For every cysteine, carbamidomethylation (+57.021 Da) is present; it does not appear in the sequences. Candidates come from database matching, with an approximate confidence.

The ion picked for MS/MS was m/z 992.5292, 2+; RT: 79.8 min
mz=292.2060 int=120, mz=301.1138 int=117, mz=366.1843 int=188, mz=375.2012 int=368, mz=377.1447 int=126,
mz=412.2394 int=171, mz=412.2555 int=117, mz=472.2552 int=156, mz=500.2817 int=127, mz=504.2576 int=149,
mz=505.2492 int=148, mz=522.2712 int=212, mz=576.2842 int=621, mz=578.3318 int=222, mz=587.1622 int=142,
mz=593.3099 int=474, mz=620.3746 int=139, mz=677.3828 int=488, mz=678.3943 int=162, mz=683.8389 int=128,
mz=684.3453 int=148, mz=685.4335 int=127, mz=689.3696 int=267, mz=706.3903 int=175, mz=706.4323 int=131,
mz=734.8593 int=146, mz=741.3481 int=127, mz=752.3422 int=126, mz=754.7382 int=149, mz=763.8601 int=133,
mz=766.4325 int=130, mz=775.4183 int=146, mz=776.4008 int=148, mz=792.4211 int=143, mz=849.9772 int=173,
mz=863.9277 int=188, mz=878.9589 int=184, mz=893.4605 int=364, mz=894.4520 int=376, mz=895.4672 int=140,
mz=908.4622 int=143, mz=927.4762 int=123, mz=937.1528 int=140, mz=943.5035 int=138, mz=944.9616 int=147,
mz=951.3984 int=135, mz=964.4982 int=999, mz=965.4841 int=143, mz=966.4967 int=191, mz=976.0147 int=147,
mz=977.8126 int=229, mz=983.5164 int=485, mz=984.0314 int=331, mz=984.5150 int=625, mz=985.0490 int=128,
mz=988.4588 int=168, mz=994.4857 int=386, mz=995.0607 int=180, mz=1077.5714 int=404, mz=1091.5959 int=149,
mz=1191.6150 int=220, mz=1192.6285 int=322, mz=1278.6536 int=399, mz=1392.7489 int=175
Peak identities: 366.1843 -> internal FFA | 375.2012 -> b3 | 504.2576 -> b4-H2O | 505.2492 -> b4-NH3 | 522.2712 -> b4 | 576.2842 -> b5-NH3 | 593.3099 -> b5 | 677.3828 -> y6 | 678.3943 -> a6 | 689.3696 -> b6-NH3 | 706.3903 -> b6 | 775.4183 -> b7-H2O | 776.4008 -> b7-NH3 | 792.4211 -> y7 | 878.9589 -> y16²⁺ | 893.4605 -> y8 | 964.4982 -> y9 | 983.5164 -> p-H2O²⁺ | 1077.5714 -> y10 | 1091.5959 -> b10 | 1191.6150 -> y11 | 1192.6285 -> b11 | 1278.6536 -> y12
Ranking:
1. QVFFALSNLATDTQTISK (confidence 0.99)
Theoretical neutral mass: 1983.0313 Da; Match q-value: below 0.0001; Observed mass: 1983.044 Da; Order not fixed by the main ion series: Q1-V2, T13-K18

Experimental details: Sample source (organism): Adineta vaga. Sample conditions: material: whole animal soluble protein extract. Protease used: trypsin. The peptides were measured on timsTOF Pro.